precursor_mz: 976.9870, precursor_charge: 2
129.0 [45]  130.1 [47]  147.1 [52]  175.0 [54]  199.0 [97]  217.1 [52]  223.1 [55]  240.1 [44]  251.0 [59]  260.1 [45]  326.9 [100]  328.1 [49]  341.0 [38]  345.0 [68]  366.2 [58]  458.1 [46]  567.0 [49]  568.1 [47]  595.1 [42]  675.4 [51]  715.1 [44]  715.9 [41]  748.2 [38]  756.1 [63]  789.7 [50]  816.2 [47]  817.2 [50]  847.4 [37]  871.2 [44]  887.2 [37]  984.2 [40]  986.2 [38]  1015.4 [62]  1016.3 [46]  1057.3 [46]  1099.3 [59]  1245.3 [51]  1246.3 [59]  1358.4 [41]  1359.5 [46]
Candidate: DTQLHLDDAIRGQDDLK, very high, 99%
PTMs: none
Elemental formula: C81H133N25O31
Monoisotopic mass: 1951.9599 Da
Mass error: -0.2 ppm
Explained intensity: 34%
Bond coverage: 9 of 16
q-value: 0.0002
Protein: Myosin-4 (MYH4, Q9Y623)
Location: 1656-1672
Residues whose order the peaks leave open: D1-T2, A9-R11, G12-D15
Fragment ions: 129.0 y1-H2O, 147.1 y1, 199.0 b2-H2O, 217.1 b2, 260.1 y2, 345.0 b3, 458.1 b4, 595.1 b5, 675.4 y6, 1015.4 y9, 1016.3 y9 iso1, 1245.3 y11, 1358.4 y12

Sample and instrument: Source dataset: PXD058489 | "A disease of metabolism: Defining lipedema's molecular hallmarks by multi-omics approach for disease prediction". The sample was sourced from Homo sapiens. Experimental condition: run type: fraction series; material: subcutaneous adipose tissue; fraction: gel slice 1. The peptides result from digestion with trypsin. The instrument used was Orbitrap Fusion Lumos. MS2 resolution: low (0.5 m/z tolerance).